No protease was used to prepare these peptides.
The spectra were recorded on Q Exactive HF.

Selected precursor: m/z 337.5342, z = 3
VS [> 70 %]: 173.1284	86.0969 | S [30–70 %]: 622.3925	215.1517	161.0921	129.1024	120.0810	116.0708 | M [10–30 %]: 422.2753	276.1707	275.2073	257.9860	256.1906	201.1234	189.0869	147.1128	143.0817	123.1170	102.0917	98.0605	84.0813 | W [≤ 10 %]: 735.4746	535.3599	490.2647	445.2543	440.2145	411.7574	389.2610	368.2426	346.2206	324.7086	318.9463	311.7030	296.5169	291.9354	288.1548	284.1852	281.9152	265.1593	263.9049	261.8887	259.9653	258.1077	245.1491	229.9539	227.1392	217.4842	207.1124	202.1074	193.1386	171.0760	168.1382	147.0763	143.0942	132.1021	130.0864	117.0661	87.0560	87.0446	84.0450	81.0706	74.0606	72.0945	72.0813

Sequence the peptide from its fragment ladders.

For the precursor at m/z 337.5342 in charge state 3+, the neutral mass is 1009.581 Da.

Stepping through the y ions from the C-terminus, beginning from water plus a proton (19.018):
y1 147.1128: +128.0950 = K
y2 275.2073: +128.0945 = K
y3 422.2753: +147.0680 = F
y4 535.3599: +113.0846 = L/I
y5 622.3925: +87.0326 = S
y6 735.4746: +113.0821 = L/I
Last y ion to whole peptide (MH+): 275.11 = tentatively F + Q, or K + M(+15.99), or M(+15.99) + Q, order unknown

The steps fix {275.11}LSLFKK, where a mass stands for residues that they leave open. Each L may be isoleucine.

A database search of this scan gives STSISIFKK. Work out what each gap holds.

The gap of 275.11 is STS, calculated 275.112.
The peptide's calculated mass is 1009.581 Da.

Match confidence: 0.99
Fragment ions: 147.11 y1 | 74.06 y1++ | 275.21 y2 | 422.28 y3 | 535.36 y4 | 622.39 y5 | 311.70 y5++ | 735.47 y6 | 368.24 y6++ | 411.76 y7++ | 189.09 b2 | 129.10 y1-H2O | 130.09 y1-NH3 | 171.08 b2-H2O | 258.11 b3-H2O | 161.09 a2 | 288.15 internal SIS | 84.08 imm K-NH3 | 86.10 imm L/I | 120.08 imm F